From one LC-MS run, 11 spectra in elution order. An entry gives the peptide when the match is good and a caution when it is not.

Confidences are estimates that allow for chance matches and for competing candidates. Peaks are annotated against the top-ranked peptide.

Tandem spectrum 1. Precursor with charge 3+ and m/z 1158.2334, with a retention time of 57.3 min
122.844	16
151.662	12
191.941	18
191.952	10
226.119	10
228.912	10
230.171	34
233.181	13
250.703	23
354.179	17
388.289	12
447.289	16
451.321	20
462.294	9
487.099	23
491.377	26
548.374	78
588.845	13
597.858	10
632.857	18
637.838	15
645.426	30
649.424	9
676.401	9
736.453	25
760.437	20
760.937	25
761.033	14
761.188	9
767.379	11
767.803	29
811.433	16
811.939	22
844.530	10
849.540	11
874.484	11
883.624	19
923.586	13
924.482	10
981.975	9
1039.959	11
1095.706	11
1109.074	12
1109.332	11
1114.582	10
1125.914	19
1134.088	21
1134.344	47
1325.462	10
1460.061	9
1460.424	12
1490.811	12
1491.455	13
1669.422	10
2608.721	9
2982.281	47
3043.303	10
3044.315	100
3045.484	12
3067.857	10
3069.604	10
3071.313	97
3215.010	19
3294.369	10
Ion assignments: 447.289 is b3-H3PO4++, 451.321 is y1, 548.374 is y2, 588.845 is b6-H3PO4++, 637.838 is b6++, 649.424 is y3, 736.453 is y4, 767.379 is b9++, 849.540 is y5
Top candidate: [TMTpro]-S[Phospho]K[TMTpro]SPADSGN[Deamidated]DQDANGTSSSQLSTPK[TMTpro]
Confidence: tentative, 50%
Other contenders: [TMTpro]-S[Phospho]K[TMTpro]SPADSGNDQDAN[Deamidated]GTSSSQLSTPK[TMTpro] (doubtful, 20%); [TMTpro]-SK[TMTpro]S[Phospho]PADSGNDQDANGTSSSQLSTPK[TMTpro] with an M+1 precursor (doubtful, 15%)

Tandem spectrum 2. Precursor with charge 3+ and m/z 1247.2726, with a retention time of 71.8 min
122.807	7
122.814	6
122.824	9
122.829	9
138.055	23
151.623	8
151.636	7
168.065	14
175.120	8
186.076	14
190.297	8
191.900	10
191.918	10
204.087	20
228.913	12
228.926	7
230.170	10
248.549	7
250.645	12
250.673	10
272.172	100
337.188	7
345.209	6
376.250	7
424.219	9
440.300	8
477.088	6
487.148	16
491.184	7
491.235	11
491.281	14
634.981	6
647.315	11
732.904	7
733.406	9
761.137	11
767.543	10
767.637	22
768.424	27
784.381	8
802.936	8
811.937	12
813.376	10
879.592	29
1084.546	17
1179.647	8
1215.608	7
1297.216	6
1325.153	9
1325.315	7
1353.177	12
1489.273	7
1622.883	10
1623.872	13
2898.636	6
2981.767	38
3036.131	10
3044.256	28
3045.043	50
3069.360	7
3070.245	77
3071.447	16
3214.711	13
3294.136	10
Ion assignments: 175.120 is y1, 272.172 is y2, 337.188 is PPAA internal, 376.250 is b1, 424.219 is PPAAS internal, 440.300 is b3++, 647.315 is y5, 802.936 is b10-NH3++, 879.592 is b3, 1084.546 is y10
Top candidate: [TMTpro]-AAK[TMTpro]PC[Carbamidomethyl]PTEASPPAASPSGDSS[Phospho]PPATAPYDPR with an M+1 precursor
Confidence: doubtful, 20%
Other contenders: [TMTpro]-AAK[TMTpro]PC[Carbamidomethyl]PTEAS[Phospho]PPAASPSGDSSPPATAPYDPR with an M+1 precursor (doubtful, 20%); [TMTpro]-AAK[TMTpro]PC[Carbamidomethyl]PTEASPPAAS[Phospho]PSGDSSPPATAPYDPR with an M+1 precursor (doubtful, 5%)
These differ only in where the modification sits.

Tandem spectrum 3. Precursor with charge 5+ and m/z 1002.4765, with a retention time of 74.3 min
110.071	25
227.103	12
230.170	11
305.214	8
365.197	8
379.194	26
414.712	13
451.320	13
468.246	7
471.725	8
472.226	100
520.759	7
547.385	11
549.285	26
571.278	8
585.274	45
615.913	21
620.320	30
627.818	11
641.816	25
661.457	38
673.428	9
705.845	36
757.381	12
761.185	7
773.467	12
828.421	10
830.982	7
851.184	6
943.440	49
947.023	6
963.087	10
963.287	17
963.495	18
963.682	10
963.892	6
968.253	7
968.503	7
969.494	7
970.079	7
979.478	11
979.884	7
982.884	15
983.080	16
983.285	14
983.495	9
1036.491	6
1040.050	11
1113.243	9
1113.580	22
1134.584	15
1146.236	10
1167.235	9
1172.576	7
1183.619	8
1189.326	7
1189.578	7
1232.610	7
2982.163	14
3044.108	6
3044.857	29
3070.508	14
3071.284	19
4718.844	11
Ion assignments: 110.071 is imm. H, 227.103 is PE internal, 305.214 is whole tag, 379.194 is b4++, 414.712 is b5++, 451.320 is y1, 468.246 is PEIQ internal, 472.226 is b6++, 547.385 is y4++, 549.285 is b2, 585.274 is b8++, 615.913 is y5++, 620.320 is b3, 641.816 is b9++, 661.457 is y3, 673.428 is y6++, 705.845 is b10++, 757.381 is b4, 773.467 is y8++, 828.421 is b5, 830.982 is y9++, 943.440 is b6, 947.023 is y11-H3PO4++, 1036.491 is PM[Oxidation]K[TMTpro]EDD internal, 1040.050 is y13-H3PO4++, 1113.580 is y14-H3PO4++, 1232.610 is y16-H3PO4++
Top candidate: [TMTpro]-EDAHADPEIQPM[Oxidation]K[TMTpro]EDDGT[Phospho]FGEYS[Phospho]DAEDHK[TMTpro]PLK[TMTpro] with an M+1 precursor
Confidence: confident, 98%

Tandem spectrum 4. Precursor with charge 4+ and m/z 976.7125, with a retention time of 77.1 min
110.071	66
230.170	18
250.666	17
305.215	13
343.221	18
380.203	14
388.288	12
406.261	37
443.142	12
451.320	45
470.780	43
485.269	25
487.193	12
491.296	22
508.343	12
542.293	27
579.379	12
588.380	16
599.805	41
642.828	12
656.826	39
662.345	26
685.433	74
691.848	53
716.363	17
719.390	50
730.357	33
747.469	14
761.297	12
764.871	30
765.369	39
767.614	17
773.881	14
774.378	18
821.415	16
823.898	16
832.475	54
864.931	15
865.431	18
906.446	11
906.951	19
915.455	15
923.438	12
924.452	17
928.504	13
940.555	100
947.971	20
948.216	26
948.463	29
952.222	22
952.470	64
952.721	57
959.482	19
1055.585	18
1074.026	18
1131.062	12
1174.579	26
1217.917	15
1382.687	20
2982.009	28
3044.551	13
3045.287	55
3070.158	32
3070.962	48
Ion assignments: 110.071 is imm. H, 305.215 is whole tag, 343.221 is y3++, 406.261 is b1, 443.142 is PN[Deamidated]DD internal, 451.320 is y1, 470.780 is y6++, 485.269 is b6++, 542.293 is b7++, 588.380 is y2, 599.805 is b8++, 656.826 is b9++, 685.433 is y3, 691.848 is y10++, 719.390 is b4, 730.357 is b10++, 764.871 is b11-H2O++, 765.369 is b11-NH3++, 773.881 is b11++, 774.378 is b11++ 13C, 821.415 is b12-H2O++, 832.475 is b5, 864.931 is b13-H2O++, 865.431 is b13-H2O++ 13C, 915.455 is b14-H2O++, 923.438 is y15-H3PO4++, 924.452 is b14++, 940.555 is y6, 952.222 is p-H3PO4++++, 952.470 is p-H3PO4++++ 13C, 952.721 is p-H3PO4++++ 13C2, 1055.585 is y7, 1074.026 is y18-H3PO4++, 1382.687 is y10
Top candidate: [TMTpro]-TPSELHNDNFSLSTIAEGS[Phospho]HPN[Deamidated]DDPSAPHK[TMTpro]
Confidence: fairly confident, 85%

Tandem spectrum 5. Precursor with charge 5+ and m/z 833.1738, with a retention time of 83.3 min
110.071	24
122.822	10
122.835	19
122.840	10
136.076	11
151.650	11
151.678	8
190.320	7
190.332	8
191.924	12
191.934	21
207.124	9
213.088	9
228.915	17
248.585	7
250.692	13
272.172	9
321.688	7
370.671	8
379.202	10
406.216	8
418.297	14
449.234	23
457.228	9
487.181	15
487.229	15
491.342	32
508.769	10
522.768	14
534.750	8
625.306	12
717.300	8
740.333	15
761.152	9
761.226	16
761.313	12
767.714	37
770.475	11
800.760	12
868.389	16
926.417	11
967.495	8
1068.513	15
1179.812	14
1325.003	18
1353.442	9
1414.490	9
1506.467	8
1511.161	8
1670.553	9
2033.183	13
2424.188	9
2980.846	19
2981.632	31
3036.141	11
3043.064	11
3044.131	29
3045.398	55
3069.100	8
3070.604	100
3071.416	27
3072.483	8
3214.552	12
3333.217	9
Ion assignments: 110.071 is imm. H, 136.076 is imm. Y, 272.172 is y2, 370.671 is y6++, 457.228 is b6-H3PO4++, 534.750 is y9++, 625.306 is y5, 740.333 is y6, 868.389 is y7, 1068.513 is y9
Top candidate: [TMTpro]-M[Oxidation]PHS[Phospho]ASFPDVDTTSNYHAQDYGSALSLQDHESPR with an M+1 precursor
Confidence: doubtful, 30%
Other contenders: [TMTpro]-M[Oxidation]PHSAS[Phospho]FPDVDTTSNYHAQDYGSALSLQDHESPR with an M+1 precursor (doubtful, 20%)
These differ only in where the modification sits.

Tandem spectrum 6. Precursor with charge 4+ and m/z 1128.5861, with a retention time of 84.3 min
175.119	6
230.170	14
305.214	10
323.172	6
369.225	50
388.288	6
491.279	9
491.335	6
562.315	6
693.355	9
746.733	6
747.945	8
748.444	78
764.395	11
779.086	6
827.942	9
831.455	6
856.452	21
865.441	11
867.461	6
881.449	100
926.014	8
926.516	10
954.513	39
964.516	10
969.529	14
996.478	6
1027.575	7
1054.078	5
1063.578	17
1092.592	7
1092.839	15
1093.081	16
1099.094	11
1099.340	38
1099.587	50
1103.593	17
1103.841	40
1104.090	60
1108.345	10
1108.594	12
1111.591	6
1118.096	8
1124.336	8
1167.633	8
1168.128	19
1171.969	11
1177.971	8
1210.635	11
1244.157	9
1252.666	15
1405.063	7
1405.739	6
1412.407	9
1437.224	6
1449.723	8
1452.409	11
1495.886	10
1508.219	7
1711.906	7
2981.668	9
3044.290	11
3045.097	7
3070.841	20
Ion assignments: 175.119 is y1, 305.214 is whole tag, 369.225 is y3, 491.279 is b2, 562.315 is b3, 693.355 is b4, 748.444 is b9++, 764.395 is b5, 827.942 is y13++, 856.452 is y14++, 865.441 is b6, 881.449 is y9, 926.014 is b12++, 926.516 is b12++ 13C, 954.513 is y16++, 964.516 is b7, 969.529 is b13++, 996.478 is y10, 1063.578 is b8, 1103.593 is p-H3PO4++++, 1103.841 is p-H3PO4++++ 13C, 1104.090 is p-H3PO4++++ 13C2, 1118.096 is b16++, 1167.633 is b17++, 1168.128 is b17++ 13C, 1252.666 is b19-H3PO4++, 1495.886 is b9, 1711.906 is y14
Top candidate: [TMTpro]-GEAMATVVK[TMTpro]PEESPAEVTS[Phospho]PVGPEK[TMTpro]DPGSAAEPPR with an M+2 precursor
Confidence: fairly confident, 95%
Other contenders: [TMTpro]-GEAMATVVK[TMTpro]PEESPAEVT[Phospho]SPVGPEK[TMTpro]DPGSAAEPPR with an M+2 precursor (doubtful, 5%)
These differ only in where the modification sits.

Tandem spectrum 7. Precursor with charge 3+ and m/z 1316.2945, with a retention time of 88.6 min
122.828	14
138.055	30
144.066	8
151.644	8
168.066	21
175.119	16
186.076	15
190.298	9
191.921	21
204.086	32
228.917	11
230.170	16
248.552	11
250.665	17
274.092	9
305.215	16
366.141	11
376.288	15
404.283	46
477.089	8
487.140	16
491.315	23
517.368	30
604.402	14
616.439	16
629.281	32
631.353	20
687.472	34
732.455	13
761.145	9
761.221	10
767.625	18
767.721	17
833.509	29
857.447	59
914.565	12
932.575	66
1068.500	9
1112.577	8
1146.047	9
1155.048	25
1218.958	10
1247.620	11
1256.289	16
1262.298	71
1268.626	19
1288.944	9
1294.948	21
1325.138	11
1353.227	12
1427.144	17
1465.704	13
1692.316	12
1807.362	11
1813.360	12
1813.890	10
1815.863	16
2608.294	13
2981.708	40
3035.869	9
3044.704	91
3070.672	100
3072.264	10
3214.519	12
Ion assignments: 175.119 is y1, 305.215 is whole tag, 376.288 is a1, 404.283 is b1, 517.368 is b2, 604.402 is b3, 631.353 is y5, 732.455 is b4, 833.509 is b5, 857.447 is y7, 914.565 is b6-H2O, 932.575 is b6, 1112.577 is y10-H3PO4
Top candidate: [TMTpro]-VLSQTVPSSGTNGVSM[Oxidation]PADC[Carbamidomethyl]TGPATSVS[Phospho]PENLTQR with an M+1 precursor
Confidence: leaning, 65%
Other contenders: [TMTpro]-VLSQTVPSSGTNGVSM[Oxidation]PADC[Carbamidomethyl]TGPATS[Phospho]VSPENLTQR with an M+1 precursor (doubtful, 15%)
These differ only in where the modification sits.

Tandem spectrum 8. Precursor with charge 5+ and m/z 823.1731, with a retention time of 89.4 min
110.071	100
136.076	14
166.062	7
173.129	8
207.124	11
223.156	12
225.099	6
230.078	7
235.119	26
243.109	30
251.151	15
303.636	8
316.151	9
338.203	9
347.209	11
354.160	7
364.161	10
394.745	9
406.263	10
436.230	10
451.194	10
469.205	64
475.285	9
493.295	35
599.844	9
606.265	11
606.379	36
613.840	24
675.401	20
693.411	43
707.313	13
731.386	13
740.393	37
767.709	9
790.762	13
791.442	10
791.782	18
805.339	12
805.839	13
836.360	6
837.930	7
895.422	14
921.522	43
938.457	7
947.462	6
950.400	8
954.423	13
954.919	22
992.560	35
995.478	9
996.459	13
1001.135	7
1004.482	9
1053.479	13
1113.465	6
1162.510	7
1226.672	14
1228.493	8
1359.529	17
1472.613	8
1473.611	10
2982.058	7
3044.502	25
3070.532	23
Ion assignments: 110.071 is imm. H, 136.076 is imm. Y, 207.124 is PH-CO internal, 223.156 is LH-CO internal, 225.099 is y2-H2O, 230.078 is DN internal, 235.119 is PH internal, 243.109 is y2, 251.151 is LH internal, 303.636 is y5++, 316.151 is SLD internal, 354.160 is y6++, 364.161 is HPE internal, 406.263 is b1, 436.230 is GQLH internal, 451.194 is y4-H2O, 469.205 is y4, 475.285 is b2-H2O, 493.295 is b2, 606.265 is y5, 606.379 is b3, 613.840 is b9++, 675.401 is b4-H2O, 693.411 is b4, 707.313 is y6, 740.393 is b12-H2O++, 805.339 is y13++, 805.839 is y13++ 13C, 836.360 is y7, 921.522 is b6, 947.462 is b16-H3PO4++, 950.400 is y8, 954.423 is y16++, 954.919 is y16++ 13C, 992.560 is b7, 996.459 is b16++, 1004.482 is b17-H3PO4++, 1053.479 is b17++, 1113.465 is y9, 1226.672 is b9, 1228.493 is y10, 1359.529 is y11, 1472.613 is y12, 1473.611 is y12 13C
Top candidate: [TMTpro]-TSLSLDAPHPSSPN[Deamidated]S[Phospho]DNVGQLHIMDYNETHPEHS
Confidence: tentative, 55%
Other contenders: [TMTpro]-TSLSLDAPHPSS[Phospho]PNSDNVGQLHIMDYNETHPEHS with an M+1 precursor (doubtful, 25%); [TMTpro]-TSLSLDAPHPSSPNS[Phospho]DN[Deamidated]VGQLHIMDYNETHPEHS (doubtful, 5%); [TMTpro]-TSLSLDAPHPS[Phospho]SPNSDNVGQLHIMDYNETHPEHS with an M+1 precursor (doubtful, 5%)

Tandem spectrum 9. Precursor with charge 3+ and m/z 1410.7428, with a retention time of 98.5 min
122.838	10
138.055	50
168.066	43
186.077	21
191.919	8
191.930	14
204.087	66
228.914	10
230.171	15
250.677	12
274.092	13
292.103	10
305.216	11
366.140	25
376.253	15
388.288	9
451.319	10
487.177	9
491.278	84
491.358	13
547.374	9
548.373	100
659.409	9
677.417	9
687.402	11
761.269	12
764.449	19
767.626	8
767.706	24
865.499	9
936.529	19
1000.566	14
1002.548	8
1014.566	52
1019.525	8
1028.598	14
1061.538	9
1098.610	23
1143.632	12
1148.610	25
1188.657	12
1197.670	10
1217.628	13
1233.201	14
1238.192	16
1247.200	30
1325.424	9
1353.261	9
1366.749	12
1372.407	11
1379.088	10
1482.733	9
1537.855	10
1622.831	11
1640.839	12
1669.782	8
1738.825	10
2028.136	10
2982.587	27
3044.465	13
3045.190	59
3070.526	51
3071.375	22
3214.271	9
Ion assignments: 305.216 is whole tag, 376.253 is b1, 451.319 is y1, 491.278 is b2, 548.373 is y2, 659.409 is y3-H2O, 677.417 is y3, 687.402 is b4, 764.449 is y4, 865.499 is y5, 936.529 is y6, 1028.598 is b7, 1148.610 is y8, 1217.628 is y9-H2O, 1366.749 is b10, 1640.839 is y14-H3PO4, 1738.825 is y14, 3070.526 is y24-NH3
Top candidate: [TMTpro]-ADPVLLN[Deamidated]NHSNLK[TMTpro]PAPTVPAAPS[Phospho]SPDATSEPK[TMTpro] with an M+1 precursor
Confidence: fairly confident, 90%

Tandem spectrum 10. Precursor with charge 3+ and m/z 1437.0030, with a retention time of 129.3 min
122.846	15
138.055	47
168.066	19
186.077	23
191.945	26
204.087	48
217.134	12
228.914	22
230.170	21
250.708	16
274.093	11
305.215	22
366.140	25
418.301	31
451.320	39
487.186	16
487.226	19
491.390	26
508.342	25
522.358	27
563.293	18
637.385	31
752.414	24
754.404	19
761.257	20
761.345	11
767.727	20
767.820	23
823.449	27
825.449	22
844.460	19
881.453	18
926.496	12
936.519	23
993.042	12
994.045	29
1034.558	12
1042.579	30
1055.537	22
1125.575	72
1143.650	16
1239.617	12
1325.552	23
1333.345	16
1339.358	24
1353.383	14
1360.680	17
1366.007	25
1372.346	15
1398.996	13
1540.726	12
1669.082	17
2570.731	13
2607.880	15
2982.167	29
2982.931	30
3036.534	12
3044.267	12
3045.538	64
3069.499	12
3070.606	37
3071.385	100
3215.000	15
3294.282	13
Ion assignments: 305.215 is whole tag, 418.301 is b1, 451.320 is y1, 508.342 is y2, 637.385 is y3, 823.449 is y5, 993.042 is b17++, 1042.579 is b18++
Top candidate: [TMTpro]-LIAASSRPNQAGSEGQLVLSSS[Phospho]QS[Phospho]EES[Phospho]DLGEEGK[TMTpro]
Confidence: doubtful, 10%
Other contenders: [TMTpro]-LIAASSRPNQAGSEGQLVLSS[Phospho]SQS[Phospho]EES[Phospho]DLGEEGK[TMTpro] (doubtful, 10%); [TMTpro]-LIAASSRPNQAGSEGQLVLSS[Phospho]S[Phospho]QSEES[Phospho]DLGEEGK[TMTpro] (doubtful, 10%); [TMTpro]-LIAASSRPNQAGSEGQLVLS[Phospho]SSQS[Phospho]EES[Phospho]DLGEEGK[TMTpro] (doubtful, 5%)
These differ only in where the modification sits.

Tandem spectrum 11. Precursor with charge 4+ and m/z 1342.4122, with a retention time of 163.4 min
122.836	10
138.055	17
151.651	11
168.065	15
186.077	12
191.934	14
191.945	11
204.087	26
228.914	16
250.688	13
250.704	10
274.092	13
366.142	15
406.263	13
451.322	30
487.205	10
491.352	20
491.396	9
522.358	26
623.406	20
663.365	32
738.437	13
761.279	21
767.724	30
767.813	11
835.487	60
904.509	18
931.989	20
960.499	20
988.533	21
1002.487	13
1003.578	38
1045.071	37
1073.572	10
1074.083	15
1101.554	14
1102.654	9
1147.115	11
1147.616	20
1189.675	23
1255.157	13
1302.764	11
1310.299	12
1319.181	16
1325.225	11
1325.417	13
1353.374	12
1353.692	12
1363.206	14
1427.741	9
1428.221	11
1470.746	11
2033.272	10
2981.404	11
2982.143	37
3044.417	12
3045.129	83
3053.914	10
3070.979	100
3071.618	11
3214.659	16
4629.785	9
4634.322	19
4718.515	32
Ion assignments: 366.142 is VVS[Phospho] internal, 406.263 is b1, 451.322 is y1, 522.358 is y2, 623.406 is y3, 663.365 is b3, 738.437 is y4, 835.487 is y5, 904.509 is y6-H3PO4, 931.989 is b11++, 960.499 is b6, 988.533 is b12++, 1002.487 is y6, 1003.578 is y7-H3PO4, 1045.071 is b13++, 1101.554 is y7, 1102.654 is y8-H3PO4, 1147.115 is b15++, 1147.616 is b15++ 13C, 1189.675 is y9-H3PO4, 1302.764 is y10-H3PO4, 1353.692 is b19-H3PO4++, 1470.746 is b21-H3PO4++
Top candidate: [TMTpro]-TQEPAEPQ[Deamidated]K[TMTpro]DELLGFT[Phospho]DQSFSPEDAESLSVLSVVS[Phospho]PDTAK[TMTpro] with an M+1 precursor
Confidence: fairly confident, 90%

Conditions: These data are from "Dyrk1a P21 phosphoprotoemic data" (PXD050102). Source organism: Mus musculus. The study characterises knock-in mice carrying a human autism-linked Dyrk1a frameshift mutation (I48K) and tests whether early chronic lithium treatment rescues their phenotypes. Whole-brain phospho-proteomes were compared between wild-type and mutant mice, vehicle- or lithium-treated, at postnatal day 21. Only two fraction runs are deposited, so each run likely holds several conditions. Recorded for this sample: material: whole brain; time: postnatal day 21; extract: phosphopeptide immunoaffinity enrichment. Proteins were cut into peptides with trypsin. Measured on Orbitrap Fusion (HCD).